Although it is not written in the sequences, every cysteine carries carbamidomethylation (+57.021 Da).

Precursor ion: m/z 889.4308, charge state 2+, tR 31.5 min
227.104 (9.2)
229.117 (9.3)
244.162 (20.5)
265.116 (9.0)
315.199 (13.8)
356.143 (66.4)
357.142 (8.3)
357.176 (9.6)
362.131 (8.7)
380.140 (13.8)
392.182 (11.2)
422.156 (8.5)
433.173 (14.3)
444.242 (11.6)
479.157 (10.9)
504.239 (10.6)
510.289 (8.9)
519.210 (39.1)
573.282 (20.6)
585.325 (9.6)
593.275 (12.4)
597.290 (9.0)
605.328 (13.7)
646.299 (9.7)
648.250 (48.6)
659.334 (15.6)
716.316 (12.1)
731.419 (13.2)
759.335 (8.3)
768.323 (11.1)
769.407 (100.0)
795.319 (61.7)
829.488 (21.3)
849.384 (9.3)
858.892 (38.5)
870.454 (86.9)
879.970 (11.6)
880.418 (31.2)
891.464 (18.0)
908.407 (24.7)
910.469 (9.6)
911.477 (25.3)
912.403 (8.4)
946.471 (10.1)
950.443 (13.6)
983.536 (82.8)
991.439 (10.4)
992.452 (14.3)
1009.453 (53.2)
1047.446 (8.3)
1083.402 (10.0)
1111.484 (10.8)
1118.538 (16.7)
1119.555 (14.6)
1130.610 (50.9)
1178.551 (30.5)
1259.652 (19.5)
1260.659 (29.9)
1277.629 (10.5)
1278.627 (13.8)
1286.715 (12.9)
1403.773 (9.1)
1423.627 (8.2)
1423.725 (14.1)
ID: PEEYEFLTPVEEAPK
Confidence: confident, 99%
Modifications: none; Monoisotopic mass: 1776.8458 Da; Cleavages seen: 11 of 14; Protein match: Rho GDP-dissociation inhibitor 2 (Arhgdib, Q61599); Residues: 149-163; Organism: Mus musculus; Observed mass: 1776.847 Da; Order not fixed by the main ion series: P1-E2, P9-V10, P14-K15
Fragment matches:
227.104 (9.2) "b2"
229.117 (9.3) "VE internal"
244.162 (20.5) "y2"
265.116 (9.0) "?"
315.199 (13.8) "y3"
356.143 (66.4) "b3"
357.142 (8.3) "?"
357.176 (9.6) "?"
362.131 (8.7) "?"
380.140 (13.8) "?"
392.182 (11.2) "?"
422.156 (8.5) "EEY internal"
433.173 (14.3) "?"
444.242 (11.6) "y4"
479.157 (10.9) "?"
504.239 (10.6) "?"
510.289 (8.9) "?"
519.210 (39.1) "b4"
573.282 (20.6) "y5"
585.325 (9.6) "?"
593.275 (12.4) "?"
597.290 (9.0) "?"
605.328 (13.7) "?"
646.299 (9.7) "?"
648.250 (48.6) "b5"
659.334 (15.6) "?"
716.316 (12.1) "?"
731.419 (13.2) "?"
759.335 (8.3) "?"
768.323 (11.1) "?"
769.407 (100.0) "y7"
795.319 (61.7) "b6"
829.488 (21.3) "?"
849.384 (9.3) "?"
858.892 (38.5) "?"
870.454 (86.9) "y8"
879.970 (11.6) "?"
880.418 (31.2) "parent-H2O^2"
891.464 (18.0) "?"
908.407 (24.7) "b7"
910.469 (9.6) "?"
911.477 (25.3) "?"
912.403 (8.4) "?"
946.471 (10.1) "?"
950.443 (13.6) "?"
983.536 (82.8) "y9"
991.439 (10.4) "b8-H2O"
992.452 (14.3) "?"
1009.453 (53.2) "b8"
1047.446 (8.3) "?"
1083.402 (10.0) "?"
1111.484 (10.8) "?"
1118.538 (16.7) "?"
1119.555 (14.6) "?"
1130.610 (50.9) "y10"
1178.551 (30.5) "?"
1259.652 (19.5) "y11"
1260.659 (29.9) "y11 iso1"
1277.629 (10.5) "?"
1278.627 (13.8) "?"
1286.715 (12.9) "?"
1403.773 (9.1) "?"
1423.627 (8.2) "?"
1423.725 (14.1) "?"

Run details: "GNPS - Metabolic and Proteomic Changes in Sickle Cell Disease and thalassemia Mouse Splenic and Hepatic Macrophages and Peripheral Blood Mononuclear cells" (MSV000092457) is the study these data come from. Sample origin: Mus musculus. Conditions of this sample: material: spleen macrophages; health: beta-thalassemia; genotype: Hbbth3/+ (heterozygous beta1/beta2 globin deletion). Proteins were subjected to digestion with trypsin. Source instrument: timsTOF Pro 2.